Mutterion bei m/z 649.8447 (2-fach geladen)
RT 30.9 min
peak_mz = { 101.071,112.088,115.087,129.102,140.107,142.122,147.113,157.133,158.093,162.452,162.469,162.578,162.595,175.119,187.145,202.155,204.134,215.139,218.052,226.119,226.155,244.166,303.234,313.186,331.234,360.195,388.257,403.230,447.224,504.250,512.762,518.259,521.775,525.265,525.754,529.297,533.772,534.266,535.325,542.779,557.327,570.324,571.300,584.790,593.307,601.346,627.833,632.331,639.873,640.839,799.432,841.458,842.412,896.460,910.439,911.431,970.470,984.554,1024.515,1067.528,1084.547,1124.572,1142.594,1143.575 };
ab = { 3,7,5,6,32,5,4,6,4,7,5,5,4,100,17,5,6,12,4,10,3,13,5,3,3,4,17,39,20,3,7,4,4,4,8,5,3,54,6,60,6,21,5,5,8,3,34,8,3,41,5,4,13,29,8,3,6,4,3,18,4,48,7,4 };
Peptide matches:
1. LTPQGQRDLDR [0.95]
Theoretical neutral mass: 1297.6739 Da
Mass error: +0.8 ppm
Explained intensity: 61%
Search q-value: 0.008
Protein's organism: Homo sapiens
Residues the ladder does not order: P3-R7, L9-D10
Identified fragments:
  101.071 immonium Q
  112.088 immonium R-17
  158.093 y1-17
  175.119 y1
  187.145 a2
  215.139 b2
  226.119 int. PQ
  403.230 y3
  518.259 y4
  533.772 y9-18^2
  534.266 y9-17^2
  542.779 y9^2
  584.790 y10-17^2
  593.307 y10^2
  640.839 precursor-18^2
  842.412 y7-17
  896.460 b8
  970.470 y8-17
  1067.528 y9-17
  1084.547 y9
  1124.572 b10

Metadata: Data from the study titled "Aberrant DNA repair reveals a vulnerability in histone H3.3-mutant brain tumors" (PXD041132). Sampled organism(s): Homo sapiens. Sample details: strain: U2OS; material: cells (histone gel bands from total extract). Proteins were cut into peptides with trypsin. Which instrument and fragmentation? Q Exactive HF and HCD.